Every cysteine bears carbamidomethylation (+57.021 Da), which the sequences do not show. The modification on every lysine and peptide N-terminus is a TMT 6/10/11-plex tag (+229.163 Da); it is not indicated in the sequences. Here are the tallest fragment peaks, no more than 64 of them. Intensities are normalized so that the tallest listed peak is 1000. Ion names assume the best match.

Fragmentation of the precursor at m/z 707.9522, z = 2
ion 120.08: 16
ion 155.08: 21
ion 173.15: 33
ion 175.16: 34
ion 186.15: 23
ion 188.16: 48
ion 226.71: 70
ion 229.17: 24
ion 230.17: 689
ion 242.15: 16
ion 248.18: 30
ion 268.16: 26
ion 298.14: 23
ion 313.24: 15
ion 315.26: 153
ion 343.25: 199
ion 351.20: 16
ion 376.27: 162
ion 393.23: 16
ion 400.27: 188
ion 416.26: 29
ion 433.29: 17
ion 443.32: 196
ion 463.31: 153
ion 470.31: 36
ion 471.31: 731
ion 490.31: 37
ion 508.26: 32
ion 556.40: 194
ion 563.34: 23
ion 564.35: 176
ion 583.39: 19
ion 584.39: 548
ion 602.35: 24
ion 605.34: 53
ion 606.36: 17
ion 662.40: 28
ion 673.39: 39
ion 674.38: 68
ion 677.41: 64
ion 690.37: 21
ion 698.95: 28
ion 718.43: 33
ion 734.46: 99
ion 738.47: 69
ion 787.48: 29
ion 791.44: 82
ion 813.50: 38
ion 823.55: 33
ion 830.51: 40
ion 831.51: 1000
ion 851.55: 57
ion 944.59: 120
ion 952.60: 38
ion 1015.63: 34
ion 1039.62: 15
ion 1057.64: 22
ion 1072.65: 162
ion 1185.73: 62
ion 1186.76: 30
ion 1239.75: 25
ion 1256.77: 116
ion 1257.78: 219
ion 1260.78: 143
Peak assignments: 831.51 y6 | 471.31 b3 | 230.17 cleaved tag | 584.39 b4 | 343.25 b1 | 443.32 a3 | 556.40 a4 | 400.27 b2 | 564.35 y3 | 1072.65 y9 | 376.27 y1 | 463.31 y2 | 315.26 a1 | 944.59 y7 | 734.46 y5 | 738.47 b6 | 851.55 b7 | 813.50 y6-H2O | 952.60 b8 | 1015.63 y8 | 823.55 a7 | 416.26 y6++ | 698.95 parent-H2O++ | 268.16 int(LPG) | 155.08 int(PG) | 242.15 int(GAL) | 1039.62 b9
Peptide call: LGALPGLTSK
Confidence: 99%
Not ruled out: none in contention
Mods: only the fixed ones; Chemical formula: C59[13C]8H117N13[15N]2O17; Calculated mass: 1413.8961 Da; Mass error: -4.4 ppm; Explained intensity: 76%; Backbone bonds with an ion: 9 of 9; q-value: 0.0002; Measured neutral mass: 1413.890 Da; Order not shown by the fragments: none

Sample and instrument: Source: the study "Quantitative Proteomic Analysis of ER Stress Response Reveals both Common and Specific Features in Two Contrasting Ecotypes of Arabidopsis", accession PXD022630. organism=Arabidopsis thaliana. Whole 9-day-old seedlings treated 12 h with 5 µg/mL tunicamycin or untreated; urea lysis, TCA precipitation, trypsin digestion, TMT labelling, high-pH reverse-phase fractionation, nanoLC-MS/MS on Q Exactive Plus. Recorded for this sample: material: whole seedlings. The peptides come from proteins digested with trypsin. Fragmentation: HCD.